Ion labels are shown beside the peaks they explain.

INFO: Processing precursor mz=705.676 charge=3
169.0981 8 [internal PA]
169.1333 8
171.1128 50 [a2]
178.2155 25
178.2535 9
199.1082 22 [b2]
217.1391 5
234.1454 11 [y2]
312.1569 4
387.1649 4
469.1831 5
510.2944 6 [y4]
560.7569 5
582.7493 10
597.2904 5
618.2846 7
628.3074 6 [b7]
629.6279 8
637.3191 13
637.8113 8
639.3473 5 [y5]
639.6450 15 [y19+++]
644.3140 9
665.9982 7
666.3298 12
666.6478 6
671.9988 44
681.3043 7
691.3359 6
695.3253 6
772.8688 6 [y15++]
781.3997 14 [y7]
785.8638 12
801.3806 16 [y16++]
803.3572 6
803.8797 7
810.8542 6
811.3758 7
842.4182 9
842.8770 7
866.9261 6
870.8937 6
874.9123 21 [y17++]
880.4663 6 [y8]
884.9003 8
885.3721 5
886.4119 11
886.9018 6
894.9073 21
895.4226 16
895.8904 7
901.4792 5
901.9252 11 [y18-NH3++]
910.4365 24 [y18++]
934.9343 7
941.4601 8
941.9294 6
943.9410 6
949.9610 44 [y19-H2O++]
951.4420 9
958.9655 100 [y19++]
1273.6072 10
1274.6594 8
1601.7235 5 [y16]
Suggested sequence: TPPAFGGIDGVNAVAAEYLSK with a calcium ion in place of two protons (+37.947 Da); the site is not settled
Confidence: 0.90
Precursor neutral mass: 2114.006 Da

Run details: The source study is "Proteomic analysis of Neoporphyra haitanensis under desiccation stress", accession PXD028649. The specimen is from Pyropia haitanensis. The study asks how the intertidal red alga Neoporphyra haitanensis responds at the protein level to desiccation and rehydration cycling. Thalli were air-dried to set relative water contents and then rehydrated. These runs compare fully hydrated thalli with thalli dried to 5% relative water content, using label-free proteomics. Recorded for this sample: material: thalli; treatment: hydrated (control). Digested with trypsin. Instrument: Orbitrap Fusion Lumos, HCD.